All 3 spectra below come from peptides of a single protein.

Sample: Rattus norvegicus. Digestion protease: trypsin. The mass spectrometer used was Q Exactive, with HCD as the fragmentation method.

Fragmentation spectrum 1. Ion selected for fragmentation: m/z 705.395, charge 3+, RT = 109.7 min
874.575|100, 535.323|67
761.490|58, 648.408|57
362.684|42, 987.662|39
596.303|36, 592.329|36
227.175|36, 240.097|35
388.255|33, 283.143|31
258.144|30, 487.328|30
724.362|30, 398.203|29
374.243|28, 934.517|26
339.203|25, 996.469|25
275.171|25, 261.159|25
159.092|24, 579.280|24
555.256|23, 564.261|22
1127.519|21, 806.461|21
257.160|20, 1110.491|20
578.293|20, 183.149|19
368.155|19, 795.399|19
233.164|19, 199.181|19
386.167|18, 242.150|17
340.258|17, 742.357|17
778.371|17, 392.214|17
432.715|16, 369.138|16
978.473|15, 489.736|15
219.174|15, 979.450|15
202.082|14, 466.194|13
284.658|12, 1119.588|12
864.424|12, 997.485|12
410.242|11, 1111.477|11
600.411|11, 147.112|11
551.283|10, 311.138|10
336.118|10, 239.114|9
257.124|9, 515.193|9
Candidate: QQEPIQASNMILLIFLQK
Match confidence: almost certain, 99%
Ions assigned:
874.575|100 "y7", 535.323|67 "y4"
761.490|58 "y6", 648.408|57 "y5"
362.684|42 "?", 987.662|39 "y8"
596.303|36 "b5", 592.329|36 "?"
227.175|36 "int. IL", 240.097|35 "b2-NH3"
388.255|33 "y3", 283.143|31 "?"
258.144|30 "y2-NH3", 487.328|30 "int. LLIF"
724.362|30 "b6", 398.203|29 "?"
374.243|28 "int. LIF", 934.517|26 "?"
339.203|25 "int. PIQ", 996.469|25 "b9"
275.171|25 "y2", 261.159|25 "int. IF"
159.092|24 "?", 579.280|24 "b5-NH3"
555.256|23 "?", 564.261|22 "?"
1127.519|21 "b10", 806.461|21 "?"
257.160|20 "y2-H2O", 1110.491|20 "b10-NH3"
578.293|20 "b5-H2O", 183.149|19 "?"
368.155|19 "b3-H2O", 795.399|19 "b7"
233.164|19 "int. IF-CO", 199.181|19 "int. IL-CO"
386.167|18 "b3", 242.150|17 "int. IQ"
340.258|17 "int. ILL", 742.357|17 "?"
778.371|17 "b7-NH3", 392.214|17 "?"
432.715|16 "?", 369.138|16 "b3-NH3"
978.473|15 "?", 489.736|15 "?"
219.174|15 "?", 979.450|15 "b9-NH3"
202.082|14 "int. SN", 466.194|13 "b4-NH3"
284.658|12 "?", 1119.588|12 "?"
864.424|12 "b8-H2O", 997.485|12 "?"
410.242|11 "int. PIQA", 1111.477|11 "?"
600.411|11 "?", 147.112|11 "y1"
551.283|10 "?", 311.138|10 "?"
336.118|10 "?", 239.114|9 "b2-H2O"
257.124|9 "b2", 515.193|9 "?"

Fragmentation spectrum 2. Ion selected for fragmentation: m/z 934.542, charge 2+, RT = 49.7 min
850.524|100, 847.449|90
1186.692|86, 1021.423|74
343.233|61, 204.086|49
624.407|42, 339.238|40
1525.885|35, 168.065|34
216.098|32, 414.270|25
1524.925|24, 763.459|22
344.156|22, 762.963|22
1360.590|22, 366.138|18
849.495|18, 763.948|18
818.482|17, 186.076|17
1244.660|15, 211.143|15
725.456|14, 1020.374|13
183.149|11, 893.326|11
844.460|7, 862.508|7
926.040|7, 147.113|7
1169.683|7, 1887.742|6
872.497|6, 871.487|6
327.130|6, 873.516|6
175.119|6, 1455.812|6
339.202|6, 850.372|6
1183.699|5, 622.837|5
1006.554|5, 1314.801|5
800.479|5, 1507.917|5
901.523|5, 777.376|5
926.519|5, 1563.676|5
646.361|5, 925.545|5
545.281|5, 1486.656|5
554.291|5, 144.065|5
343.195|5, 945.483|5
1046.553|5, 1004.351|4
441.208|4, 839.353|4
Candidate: SQQPLKPQVHTPIAPVK
Match confidence: almost certain, 99%
Ions assigned:
850.524|100 "?", 847.449|90 "?"
1186.692|86 "y11", 1021.423|74 "?"
343.233|61 "y3", 204.086|49 "?"
624.407|42 "y6", 339.238|40 "int. PLK"
1525.885|35 "?", 168.065|34 "?"
216.098|32 "b2", 414.270|25 "y4"
1524.925|24 "y14", 763.459|22 "y14(2+)+i"
344.156|22 "b3", 762.963|22 "y14(2+)"
1360.590|22 "?", 366.138|18 "?"
849.495|18 "?", 763.948|18 "?"
818.482|17 "y15-NH3(2+)", 186.076|17 "?"
1244.660|15 "b11", 211.143|15 "?"
725.456|14 "y7", 1020.374|13 "?"
183.149|11 "?", 893.326|11 "?"
844.460|7 "?", 862.508|7 "y8"
926.040|7 "parent-H2O(2+)+i", 147.113|7 "y1"
1169.683|7 "?", 1887.742|6 "?"
872.497|6 "?", 871.487|6 "?"
327.130|6 "b3-NH3", 873.516|6 "?"
175.119|6 "?", 1455.812|6 "?"
339.202|6 "int. QPL", 850.372|6 "?"
1183.699|5 "?", 622.837|5 "b11(2+)"
1006.554|5 "b9", 1314.801|5 "y12"
800.479|5 "?", 1507.917|5 "?"
901.523|5 "?", 777.376|5 "?"
926.519|5 "?", 1563.676|5 "?"
646.361|5 "?", 925.545|5 "parent-H2O(2+)"
545.281|5 "?", 1486.656|5 "?"
554.291|5 "b5", 144.065|5 "?"
343.195|5 "?", 945.483|5 "?"
1046.553|5 "?", 1004.351|4 "?"
441.208|4 "b4", 839.353|4 "?"

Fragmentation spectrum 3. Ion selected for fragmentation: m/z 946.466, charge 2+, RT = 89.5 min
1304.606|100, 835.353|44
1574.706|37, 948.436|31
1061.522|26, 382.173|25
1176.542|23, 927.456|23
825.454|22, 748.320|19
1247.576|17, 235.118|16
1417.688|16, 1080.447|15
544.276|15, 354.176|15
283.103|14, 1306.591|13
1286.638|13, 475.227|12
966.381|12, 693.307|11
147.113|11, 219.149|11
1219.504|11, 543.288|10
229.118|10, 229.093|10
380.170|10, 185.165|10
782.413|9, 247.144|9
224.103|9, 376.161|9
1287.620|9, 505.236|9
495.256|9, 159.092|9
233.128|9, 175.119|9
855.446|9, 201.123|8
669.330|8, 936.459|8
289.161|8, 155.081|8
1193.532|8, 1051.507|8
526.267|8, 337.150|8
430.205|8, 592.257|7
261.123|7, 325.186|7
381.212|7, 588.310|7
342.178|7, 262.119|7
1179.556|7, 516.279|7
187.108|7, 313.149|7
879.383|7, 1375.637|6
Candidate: VFNNIGADLLSGGESENR
Match confidence: highly likely, 90%
Ions assigned:
1304.606|100 "y13", 835.353|44 "y8"
1574.706|37 "?", 948.436|31 "y9"
1061.522|26 "y10", 382.173|25 "?"
1176.542|23 "y11", 927.456|23 "b9-NH3"
825.454|22 "?", 748.320|19 "y7"
1247.576|17 "y12", 235.118|16 "?"
1417.688|16 "y14", 1080.447|15 "?"
544.276|15 "?", 354.176|15 "?"
283.103|14 "?", 1306.591|13 "?"
1286.638|13 "?", 475.227|12 "b4"
966.381|12 "?", 693.307|11 "?"
147.113|11 "?", 219.149|11 "a2"
1219.504|11 "?", 543.288|10 "?"
229.118|10 "int. DL", 229.093|10 "int. NN"
380.170|10 "?", 185.165|10 "?"
782.413|9 "?", 247.144|9 "b2"
224.103|9 "?", 376.161|9 "int. FNN"
1287.620|9 "?", 505.236|9 "y4"
495.256|9 "?", 159.092|9 "?"
233.128|9 "?", 175.119|9 "y1"
855.446|9 "?", 201.123|8 "int. LS"
669.330|8 "?", 936.459|8 "?"
289.161|8 "y2", 155.081|8 "?"
1193.532|8 "?", 1051.507|8 "?"
526.267|8 "?", 337.150|8 "?"
430.205|8 "?", 592.257|7 "?"
261.123|7 "?", 325.186|7 "?"
381.212|7 "?", 588.310|7 "b5"
342.178|7 "int. NNI", 262.119|7 "int. FN"
1179.556|7 "?", 516.279|7 "?"
187.108|7 "?", 313.149|7 "?"
879.383|7 "?", 1375.637|6 "?"

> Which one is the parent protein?
SCY1-like protein 2 (Scyl2, A0A0G2JVC2).

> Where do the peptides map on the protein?
QQEPIQASNMILLIFLQK (419-436), VFNNIGADLLSGGESENR (652-669), SQQPLKPQVHTPIAPVK (702-718).

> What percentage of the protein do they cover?
Sequence coverage: 53/934 residues, 6%.